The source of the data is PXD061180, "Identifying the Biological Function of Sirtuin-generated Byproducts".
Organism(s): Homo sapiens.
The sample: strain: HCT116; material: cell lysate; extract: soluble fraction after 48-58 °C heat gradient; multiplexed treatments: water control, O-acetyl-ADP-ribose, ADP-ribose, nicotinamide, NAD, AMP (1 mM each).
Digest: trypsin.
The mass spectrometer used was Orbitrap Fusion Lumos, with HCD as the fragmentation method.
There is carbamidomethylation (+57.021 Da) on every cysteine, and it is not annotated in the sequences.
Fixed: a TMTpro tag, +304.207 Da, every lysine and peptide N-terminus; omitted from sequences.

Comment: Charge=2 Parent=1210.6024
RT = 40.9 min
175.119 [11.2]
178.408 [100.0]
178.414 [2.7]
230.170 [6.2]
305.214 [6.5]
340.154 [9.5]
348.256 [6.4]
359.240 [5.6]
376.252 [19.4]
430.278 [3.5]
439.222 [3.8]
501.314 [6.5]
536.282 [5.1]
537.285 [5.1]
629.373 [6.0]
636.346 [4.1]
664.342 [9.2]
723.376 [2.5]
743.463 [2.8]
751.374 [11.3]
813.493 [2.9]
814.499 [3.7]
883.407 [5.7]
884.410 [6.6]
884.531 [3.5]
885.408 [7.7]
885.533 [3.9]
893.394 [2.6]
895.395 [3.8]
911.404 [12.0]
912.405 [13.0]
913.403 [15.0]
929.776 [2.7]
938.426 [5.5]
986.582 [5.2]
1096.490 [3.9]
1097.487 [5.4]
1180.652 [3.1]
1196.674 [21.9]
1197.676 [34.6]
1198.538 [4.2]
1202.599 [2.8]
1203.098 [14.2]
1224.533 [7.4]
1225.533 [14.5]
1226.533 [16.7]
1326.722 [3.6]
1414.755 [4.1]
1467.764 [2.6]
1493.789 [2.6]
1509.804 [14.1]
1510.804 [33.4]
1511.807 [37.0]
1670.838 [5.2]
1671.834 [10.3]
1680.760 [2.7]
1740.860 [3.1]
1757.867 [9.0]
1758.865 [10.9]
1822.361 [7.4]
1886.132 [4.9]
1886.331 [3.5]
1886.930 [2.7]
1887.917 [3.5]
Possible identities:
* ACQSCPSEPNTAALQAALAR, 99%
Modifications: only the fixed ones
Elemental formula: C93[13C]7H167N29[15N]2O34S2
Precursor error: -0.3 ppm
Share of listed intensity explained: 33%
Bond coverage: 13 of 19
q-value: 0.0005
Source protein: Importin-4 (IPO4, Q8TEX9)
Residues: 731-750
Taxon: Homo sapiens
Measured neutral mass: 2419.190 Da
Order not shown by the fragments: P6-E8, P9-T11, A13-L14, L18-A19
Fragment matches:
ion	m/z
y1	175.119
y3	359.240
y4	430.278
y5	501.314
y6	629.373
y8	813.493
y9	884.531
y12	1196.674
y15	1509.804
b1	376.252
b2	536.282
b3	664.342
b4	751.374
b5	911.404
b8	1224.533
b5-H2O	893.394
a1	348.256
a3	636.346
a4	723.376
a5	883.407
cleaved tag	305.214
y9 iso1	885.533
b5 iso1	912.405
b5 iso2	913.403